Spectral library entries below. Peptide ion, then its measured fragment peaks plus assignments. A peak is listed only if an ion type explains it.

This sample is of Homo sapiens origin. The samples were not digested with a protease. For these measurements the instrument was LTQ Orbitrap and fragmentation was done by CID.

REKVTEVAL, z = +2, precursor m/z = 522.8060
m=203.139;h=12 = y2
m=286.151;h=15 = b2
m=312.155;h=8 = internal-VTE-H2O
m=330.165;h=16 = internal-VTE
m=363.200;h=12 = b6-H2O(2+)
m=372.206;h=11 = b6(2+)
m=401.203;h=7 = internal-TEVA
m=412.734;h=59 = b7-H2O(2+)
m=414.245;h=15 = b3
m=421.740;h=68 = b7(2+)
m=448.254;h=66 = b8-H2O(2+)
m=457.258;h=100 = b8(2+)
m=495.303;h=7 = b4-H2O
m=513.314;h=38 = b4
m=513.803;h=29 = precursor-H2O(2+)
m=596.354;h=12 = b5-H2O
m=614.362;h=11 = b5
m=743.404;h=50 = b6
m=842.473;h=53 = b7
m=913.512;h=9 = b8
Reliability: 99%